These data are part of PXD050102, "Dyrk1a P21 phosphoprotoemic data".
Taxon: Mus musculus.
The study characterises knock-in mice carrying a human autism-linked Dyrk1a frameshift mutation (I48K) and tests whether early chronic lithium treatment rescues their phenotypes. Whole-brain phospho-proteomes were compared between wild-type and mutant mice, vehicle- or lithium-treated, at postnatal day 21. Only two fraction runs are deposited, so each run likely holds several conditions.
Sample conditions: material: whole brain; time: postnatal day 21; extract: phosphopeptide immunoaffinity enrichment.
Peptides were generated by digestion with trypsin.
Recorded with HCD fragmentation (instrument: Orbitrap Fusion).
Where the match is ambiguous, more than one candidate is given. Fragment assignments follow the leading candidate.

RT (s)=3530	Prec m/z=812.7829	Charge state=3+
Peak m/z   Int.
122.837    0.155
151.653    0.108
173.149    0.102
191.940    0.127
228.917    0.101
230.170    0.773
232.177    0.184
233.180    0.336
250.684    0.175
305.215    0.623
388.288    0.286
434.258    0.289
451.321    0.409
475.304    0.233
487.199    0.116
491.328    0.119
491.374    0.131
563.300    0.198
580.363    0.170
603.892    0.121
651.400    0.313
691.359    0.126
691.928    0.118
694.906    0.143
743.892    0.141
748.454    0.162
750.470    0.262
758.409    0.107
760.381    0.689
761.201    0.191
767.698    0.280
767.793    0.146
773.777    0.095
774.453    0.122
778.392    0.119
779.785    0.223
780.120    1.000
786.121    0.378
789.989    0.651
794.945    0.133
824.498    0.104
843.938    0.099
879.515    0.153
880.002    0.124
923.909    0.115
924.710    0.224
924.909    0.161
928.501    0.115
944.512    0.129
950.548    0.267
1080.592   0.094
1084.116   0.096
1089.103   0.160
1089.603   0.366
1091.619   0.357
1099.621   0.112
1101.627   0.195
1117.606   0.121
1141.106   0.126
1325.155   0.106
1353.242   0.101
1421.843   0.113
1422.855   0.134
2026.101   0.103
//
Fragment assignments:
* 451.32 = y1+ +K[+304.2071]
* 580.36 = y2+ +E
* 651.40 = y3+ +A
* 750.47 = y4+ +V
* 879.52 = y5+ +E
* 950.55 = y6+ +A
* 691.93 = y7++ +K[+304.2071]
* 789.99 = y9++ +PV
* 434.26 = b1+ +[+304.2071]-E
* 563.30 = b2+ +E
* 691.36 = b3+ +Q
* 743.89 = b7++
* 843.94 = b9++ +AE
* 824.50 = y10-H3PO4++
* 760.38 = b4-H3PO4+
* 694.91 = b7-H3PO4++
* 794.95 = b9-H3PO4++
* 880.00 = b11-H3PO4++
* 944.51 = b12-H3PO4++
* 780.12 = precursor-H3PO4+++
* 305.22 = cleaved tag
Leading candidate: [+304.2071]-EEQS[+79.9663]PVK[+304.2071]AEVAEK[+304.2071] (99%)
Modifications: a TMTpro tag on the N-terminus, phosphorylation on S4, a TMTpro tag on K7 and a TMTpro tag on K13
Calculated mass: 2435.3131 Da
Error: +5.7 ppm
Explained intensity: 44%
Bonds covered: 11 of 12
Species: Mus musculus
Observed mass: 2435.327 Da
Residues whose order the peaks leave open: P5-V6